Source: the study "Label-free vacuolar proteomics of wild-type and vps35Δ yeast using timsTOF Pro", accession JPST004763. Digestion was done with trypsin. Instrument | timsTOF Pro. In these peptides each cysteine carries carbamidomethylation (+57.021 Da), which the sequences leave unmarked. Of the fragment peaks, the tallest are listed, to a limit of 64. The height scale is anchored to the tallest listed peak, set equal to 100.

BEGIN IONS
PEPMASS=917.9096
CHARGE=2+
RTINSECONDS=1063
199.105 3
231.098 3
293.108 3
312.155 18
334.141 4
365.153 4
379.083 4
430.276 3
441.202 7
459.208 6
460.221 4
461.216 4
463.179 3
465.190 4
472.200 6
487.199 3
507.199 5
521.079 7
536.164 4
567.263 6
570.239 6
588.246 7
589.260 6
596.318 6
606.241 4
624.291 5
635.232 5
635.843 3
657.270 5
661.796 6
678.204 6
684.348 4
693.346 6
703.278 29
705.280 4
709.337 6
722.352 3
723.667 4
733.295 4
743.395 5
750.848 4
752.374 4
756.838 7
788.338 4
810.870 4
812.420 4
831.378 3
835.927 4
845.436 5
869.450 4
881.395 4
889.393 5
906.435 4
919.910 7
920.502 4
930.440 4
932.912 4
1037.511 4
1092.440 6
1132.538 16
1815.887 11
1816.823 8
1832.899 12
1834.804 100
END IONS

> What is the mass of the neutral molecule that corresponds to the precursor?
The calculation (m/z − 1.00728) × 2 returns 1833.805 Da.

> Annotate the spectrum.
596.318: y5, 743.395: y6, 906.435: y7, 1132.538: y9, 624.291: y10^2, 459.208: b4, 588.246: b5, 703.278: b6, 1092.440: b9, 788.338: b13^2, 312.155: b3-H2O, 441.202: b4-H2O, 570.239: b5-H2O, 1834.804: precursor

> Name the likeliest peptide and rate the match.
ESIEEDPEYFQHALQ (99%)

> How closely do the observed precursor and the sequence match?
The calculated m/z comes out at 917.9101, for an error of -0.6 ppm.